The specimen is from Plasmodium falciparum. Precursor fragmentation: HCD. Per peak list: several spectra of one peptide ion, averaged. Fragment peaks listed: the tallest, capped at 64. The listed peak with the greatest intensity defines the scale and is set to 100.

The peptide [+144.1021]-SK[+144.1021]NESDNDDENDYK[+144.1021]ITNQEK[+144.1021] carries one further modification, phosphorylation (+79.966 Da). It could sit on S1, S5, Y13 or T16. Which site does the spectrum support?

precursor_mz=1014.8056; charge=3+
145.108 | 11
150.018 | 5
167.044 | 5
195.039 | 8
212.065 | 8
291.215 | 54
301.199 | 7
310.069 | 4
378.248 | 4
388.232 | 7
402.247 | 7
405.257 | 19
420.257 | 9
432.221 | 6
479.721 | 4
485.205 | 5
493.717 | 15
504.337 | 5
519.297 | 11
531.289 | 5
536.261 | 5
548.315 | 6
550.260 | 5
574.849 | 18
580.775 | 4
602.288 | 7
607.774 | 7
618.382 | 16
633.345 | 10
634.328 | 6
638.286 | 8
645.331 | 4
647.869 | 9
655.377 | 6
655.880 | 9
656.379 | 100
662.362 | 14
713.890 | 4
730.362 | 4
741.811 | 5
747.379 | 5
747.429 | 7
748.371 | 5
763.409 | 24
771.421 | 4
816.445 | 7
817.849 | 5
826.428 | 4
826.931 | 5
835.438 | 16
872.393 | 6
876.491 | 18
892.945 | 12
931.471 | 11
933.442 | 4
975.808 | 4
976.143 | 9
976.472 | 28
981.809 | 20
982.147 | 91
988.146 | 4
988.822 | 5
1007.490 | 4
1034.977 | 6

S5 accounts for b2 at 504.337, b3 at 618.382 and b4 at 747.429, which S1 cannot do. Putting the modification on S5 matches y8 2+ at 656.379, y11 2+ at 835.438 and y12 2+ at 892.945; putting it on Y13 does not. Placement on S5 fits y8 2+ at 656.379, y5 at 763.409 and y6 at 876.491; placement on T16 does not. The site is S5, and the peptide is written [+144.1021]-SK[+144.1021]NES[+79.9663]DNDDENDYK[+144.1021]ITNQEK[+144.1021].

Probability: 0.99
Peaks accounted for: 656.379 is y8 2+, 982.147 is precursor-H3PO4 3+, 291.215 is y1, 763.409 is y5, 876.491 is y6, 574.849 is y7 2+, 835.438 is y11 2+, 618.382 is b3, 662.362 is y4, 892.945 is y12 2+, 145.108 is cleaved tag, 931.471 is b6-H3PO4, 420.257 is y2, 647.869 is y8-NH3 2+, 638.286 is b9-H3PO4 2+, 402.247 is y2-H2O, 747.429 is b4, 816.445 is b5-H3PO4, 548.315 is y3, 1034.977 is b14-H3PO4 2+, 531.289 is y3-NH3, 504.337 is b2, 826.931 is y11-NH3 2+, 713.890 is y9 2+, 1007.490 is y14 2+, 645.331 is y4-NH3, 580.775 is b8-H3PO4 2+, 826.428 is y11-H2O 2+